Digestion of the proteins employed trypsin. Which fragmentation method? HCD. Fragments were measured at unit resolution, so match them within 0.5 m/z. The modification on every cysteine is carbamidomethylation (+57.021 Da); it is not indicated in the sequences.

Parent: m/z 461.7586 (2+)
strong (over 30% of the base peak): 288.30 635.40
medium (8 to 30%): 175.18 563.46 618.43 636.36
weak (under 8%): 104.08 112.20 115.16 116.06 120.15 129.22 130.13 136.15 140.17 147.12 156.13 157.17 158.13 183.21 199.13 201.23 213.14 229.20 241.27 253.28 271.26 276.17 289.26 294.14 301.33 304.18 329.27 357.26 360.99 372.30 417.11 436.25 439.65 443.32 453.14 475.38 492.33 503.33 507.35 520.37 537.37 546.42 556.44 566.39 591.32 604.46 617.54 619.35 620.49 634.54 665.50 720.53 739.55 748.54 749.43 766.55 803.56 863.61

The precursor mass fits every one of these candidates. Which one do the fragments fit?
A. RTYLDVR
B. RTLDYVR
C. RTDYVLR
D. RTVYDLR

D, i.e. RTVYDLR. In terms of matched b and y ions, the counts are 4 for A, 5 for B, 6 for C and 9 for D.

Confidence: confident, 99%
Peaks accounted for:
mz,ion
157.17,y1-H2O
158.13,y1-NH3
175.18,y1
271.26,y2-NH3
288.30,y2
357.26,b3
520.37,b4
618.43,b5-NH3
619.35,b5-NH3 M+1
635.40,b5
636.36,b5 M+1
720.53,a6
766.55,y6